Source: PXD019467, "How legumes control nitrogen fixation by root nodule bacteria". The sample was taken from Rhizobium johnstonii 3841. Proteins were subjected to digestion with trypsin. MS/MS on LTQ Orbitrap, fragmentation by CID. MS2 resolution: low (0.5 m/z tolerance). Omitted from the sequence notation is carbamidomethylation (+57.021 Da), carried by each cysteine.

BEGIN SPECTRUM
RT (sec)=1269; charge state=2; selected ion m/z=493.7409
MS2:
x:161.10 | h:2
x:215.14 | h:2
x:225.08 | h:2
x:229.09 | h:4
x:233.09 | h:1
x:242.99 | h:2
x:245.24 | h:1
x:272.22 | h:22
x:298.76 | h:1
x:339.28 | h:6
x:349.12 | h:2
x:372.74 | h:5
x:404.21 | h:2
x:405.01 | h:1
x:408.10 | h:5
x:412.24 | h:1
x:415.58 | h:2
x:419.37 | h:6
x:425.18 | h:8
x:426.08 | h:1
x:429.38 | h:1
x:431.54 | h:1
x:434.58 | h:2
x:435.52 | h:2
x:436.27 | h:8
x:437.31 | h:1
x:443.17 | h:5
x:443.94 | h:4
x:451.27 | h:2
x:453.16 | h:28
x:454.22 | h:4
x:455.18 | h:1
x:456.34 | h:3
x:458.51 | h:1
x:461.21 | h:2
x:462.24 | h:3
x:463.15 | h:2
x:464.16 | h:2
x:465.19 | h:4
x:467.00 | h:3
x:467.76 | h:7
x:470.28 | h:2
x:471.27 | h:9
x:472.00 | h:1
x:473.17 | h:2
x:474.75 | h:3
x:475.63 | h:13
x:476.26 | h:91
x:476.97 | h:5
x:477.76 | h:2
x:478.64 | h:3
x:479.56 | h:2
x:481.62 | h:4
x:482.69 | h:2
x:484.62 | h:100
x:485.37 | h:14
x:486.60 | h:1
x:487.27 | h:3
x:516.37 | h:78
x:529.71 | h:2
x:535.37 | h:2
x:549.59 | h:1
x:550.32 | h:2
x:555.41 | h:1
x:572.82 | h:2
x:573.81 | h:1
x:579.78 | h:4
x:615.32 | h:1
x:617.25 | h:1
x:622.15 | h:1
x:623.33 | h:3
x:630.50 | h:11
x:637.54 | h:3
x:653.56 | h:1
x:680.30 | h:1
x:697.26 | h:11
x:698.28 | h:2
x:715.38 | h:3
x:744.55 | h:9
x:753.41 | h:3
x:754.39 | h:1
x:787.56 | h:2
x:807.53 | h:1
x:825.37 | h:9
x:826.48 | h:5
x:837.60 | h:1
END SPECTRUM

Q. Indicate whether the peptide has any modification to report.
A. Yes, this peptide carries oxidation on M6.

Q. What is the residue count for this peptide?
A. 8 residues.

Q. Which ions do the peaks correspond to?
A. 272.22 y2 | 419.37 y3 | 516.37 y4 | 630.50 y5 | 744.55 y6 | 471.27 b4 | 715.38 b6 | 339.28 b3-H2O | 453.16 b4-H2O | 550.32 b5-H2O | 697.26 b6-H2O | 484.62 precursor-H2O++

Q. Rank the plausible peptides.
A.
1. ELNNPM[+15.9949]PR (confidence 0.99)

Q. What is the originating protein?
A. Cbb3-type cytochrome c oxidase subunit (fixP2, Q1M8X3), residues 24 to 31 (shared; other genes: 1).

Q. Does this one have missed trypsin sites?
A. It has none.

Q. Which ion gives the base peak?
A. The ion precursor-H2O++ gives the peak at m/z 484.62; it corresponds to the whole peptide after loss of water.

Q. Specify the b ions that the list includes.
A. b4 and b6.